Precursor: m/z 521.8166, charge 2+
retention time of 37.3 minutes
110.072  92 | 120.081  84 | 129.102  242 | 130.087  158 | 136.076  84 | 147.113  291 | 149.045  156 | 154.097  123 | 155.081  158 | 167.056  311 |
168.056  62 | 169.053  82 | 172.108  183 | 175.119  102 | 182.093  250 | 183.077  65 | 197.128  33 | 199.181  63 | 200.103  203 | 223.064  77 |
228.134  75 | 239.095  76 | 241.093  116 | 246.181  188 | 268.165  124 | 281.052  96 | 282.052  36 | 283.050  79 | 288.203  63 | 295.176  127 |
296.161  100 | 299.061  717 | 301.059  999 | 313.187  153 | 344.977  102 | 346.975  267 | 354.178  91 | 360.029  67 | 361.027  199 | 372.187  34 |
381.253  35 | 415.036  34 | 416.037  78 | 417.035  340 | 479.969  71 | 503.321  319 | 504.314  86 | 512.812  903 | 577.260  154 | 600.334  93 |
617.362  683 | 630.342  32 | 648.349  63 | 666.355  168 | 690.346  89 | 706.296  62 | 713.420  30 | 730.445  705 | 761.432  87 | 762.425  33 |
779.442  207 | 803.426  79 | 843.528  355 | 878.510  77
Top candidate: QAILNGSIVK
Chance of being right: 99%
Chemical formula: C46H83N13O14 | Matched intensity: 50% | Bonds covered: 6 of 9 | Taxon: Homo sapiens | Measured neutral mass: 1041.619 Da | Residues the ladder does not order: Q1-A2, G6-I8
Peak labels:
* 129.102 = y1-H2O
* 130.087 = y1-NH3
* 147.113 = y1
* 172.108 = a2
* 182.093 = b2-H2O
* 183.077 = b2-NH3
* 200.103 = b2
* 228.134 = int. LN
* 246.181 = y2
* 295.176 = b3-H2O
* 296.161 = b3-NH3
* 313.187 = b3
* 372.187 = int. LNGS
* 503.321 = y5
* 512.812 = precursor-H2O^2
* 600.334 = y6-NH3
* 617.362 = y6
* 666.355 = b7-H2O
* 713.420 = y7-NH3
* 730.445 = y7
* 779.442 = b8-H2O
* 843.528 = y8
* 878.510 = b9-H2O

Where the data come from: Species: Homo sapiens. The proteins underwent trypsin digestion. Tandem mass spectra were obtained by HCD.